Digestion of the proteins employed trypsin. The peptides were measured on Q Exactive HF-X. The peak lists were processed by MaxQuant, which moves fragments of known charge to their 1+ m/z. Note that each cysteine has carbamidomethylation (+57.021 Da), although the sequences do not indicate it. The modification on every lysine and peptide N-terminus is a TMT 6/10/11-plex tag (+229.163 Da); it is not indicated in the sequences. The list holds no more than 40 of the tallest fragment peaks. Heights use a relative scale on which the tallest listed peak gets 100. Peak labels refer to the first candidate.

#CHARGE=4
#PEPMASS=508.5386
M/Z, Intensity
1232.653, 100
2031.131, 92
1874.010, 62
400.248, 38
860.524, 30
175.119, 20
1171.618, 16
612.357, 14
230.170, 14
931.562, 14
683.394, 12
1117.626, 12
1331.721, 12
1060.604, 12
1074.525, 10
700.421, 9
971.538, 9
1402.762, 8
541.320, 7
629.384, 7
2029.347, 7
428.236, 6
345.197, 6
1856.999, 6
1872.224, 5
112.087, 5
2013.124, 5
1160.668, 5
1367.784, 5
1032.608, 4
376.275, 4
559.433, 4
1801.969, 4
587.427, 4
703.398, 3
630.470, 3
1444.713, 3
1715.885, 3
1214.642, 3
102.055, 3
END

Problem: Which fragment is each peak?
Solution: y1 (175.119), y5 (629.384), y6 (700.421), y7²⁺ (400.248), y9 (971.538), y11 (1171.618), y14 (1444.713), b1 (587.427), b4 (860.524), b5 (931.562), b6 (1060.604), b7 (1117.626), b8 (1232.653), b9 (1331.721), b10 (1402.762), y3-NH3 (428.236), y4-NH3 (541.320), y5-NH3 (612.357), y6-NH3 (683.394), b8-H2O (1214.642), a1 (559.433), a2 (630.470), a6 (1032.608), parent (2031.131), E immonium (102.055), R-NH3 immonium (112.087), intact tag (230.170)

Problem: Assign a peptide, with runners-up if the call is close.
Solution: KASDAEGDVAALNRR - 99%

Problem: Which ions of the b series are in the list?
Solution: b1, b4, b5, b6, b7, b8, b9 and b10.

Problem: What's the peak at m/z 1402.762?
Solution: m/z 1402.762 is labelled b10, which refers to the first 10 residues (KASDAEGDVA), charge 1+.

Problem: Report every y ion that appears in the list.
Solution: y1, y5, y6, y7, y9, y11 and y14.

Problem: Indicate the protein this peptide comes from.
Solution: Isoform 2 of Tropomyosin alpha-4 chain (TPM4, P67936-2), residues 77 to 91.